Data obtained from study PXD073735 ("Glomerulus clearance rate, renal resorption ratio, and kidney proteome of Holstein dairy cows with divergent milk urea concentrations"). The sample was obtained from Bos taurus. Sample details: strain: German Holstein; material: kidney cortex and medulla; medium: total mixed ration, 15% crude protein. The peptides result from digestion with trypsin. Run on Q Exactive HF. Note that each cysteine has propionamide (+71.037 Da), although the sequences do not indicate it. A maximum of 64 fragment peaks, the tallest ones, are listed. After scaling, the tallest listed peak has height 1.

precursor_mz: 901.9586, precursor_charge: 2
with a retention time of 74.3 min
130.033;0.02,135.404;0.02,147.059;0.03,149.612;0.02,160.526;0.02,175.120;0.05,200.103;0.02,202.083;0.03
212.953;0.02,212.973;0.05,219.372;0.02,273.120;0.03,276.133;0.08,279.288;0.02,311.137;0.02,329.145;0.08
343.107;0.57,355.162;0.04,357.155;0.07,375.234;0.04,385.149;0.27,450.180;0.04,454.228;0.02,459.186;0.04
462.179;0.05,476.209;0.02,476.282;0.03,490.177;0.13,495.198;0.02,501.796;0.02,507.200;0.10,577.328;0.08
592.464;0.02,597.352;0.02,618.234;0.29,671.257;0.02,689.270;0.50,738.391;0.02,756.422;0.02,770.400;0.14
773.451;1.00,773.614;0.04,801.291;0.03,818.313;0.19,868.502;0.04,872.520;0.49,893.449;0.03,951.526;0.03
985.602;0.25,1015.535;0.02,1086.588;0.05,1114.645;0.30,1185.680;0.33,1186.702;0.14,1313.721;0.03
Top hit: [Gln->pyro-Glu]-QGCFQAEIVPVTTTVR
Estimated confidence: 0.99
Mods: cyclisation to pyroglutamate on the N-terminus
Mass error: -0.3 ppm
Bonds covered: 11 of 15
From protein: Acetyl-CoA acyltransferase 1 (ACAA1, Q3ZC41)
Position in protein: 216-231
Species: Bos taurus
Measured neutral mass: 1801.903 Da
Stretches of unproven order: Q1-C3, P10-V11, T14-V15
Fragment assignments:
130.033;0.02 (none),135.404;0.02 (none),147.059;0.03 (none),149.612;0.02 (none),160.526;0.02 (none),175.120;0.05 (y1),200.103;0.02 (QA internal),202.083;0.03 (none)
212.953;0.02 (none),212.973;0.05 (none),219.372;0.02 (none),273.120;0.03 (none),276.133;0.08 (FQ internal),279.288;0.02 (none),311.137;0.02 (QAE-H2O internal),329.145;0.08 (QAE internal)
343.107;0.57 (b3),355.162;0.04 (none),357.155;0.07 (none),375.234;0.04 (y3),385.149;0.27 (none),450.180;0.04 (CFQ internal),454.228;0.02 (none),459.186;0.04 (none)
462.179;0.05 (a4),476.209;0.02 (none),476.282;0.03 (y4),490.177;0.13 (b4),495.198;0.02 (none),501.796;0.02 (none),507.200;0.10 (GCFQ internal),577.328;0.08 (y5)
592.464;0.02 (none),597.352;0.02 (none),618.234;0.29 (b5),671.257;0.02 (b6-H2O),689.270;0.50 (b6),738.391;0.02 (none),756.422;0.02 (y7-NH3),770.400;0.14 (none)
773.451;1.00 (y7),773.614;0.04 (none),801.291;0.03 (b7-NH3),818.313;0.19 (b7),868.502;0.04 (none),872.520;0.49 (y8),893.449;0.03 (precursor-NH3^2),951.526;0.03 (none)
985.602;0.25 (y9),1015.535;0.02 (none),1086.588;0.05 (none),1114.645;0.30 (y10),1185.680;0.33 (y11),1186.702;0.14 (none),1313.721;0.03 (none)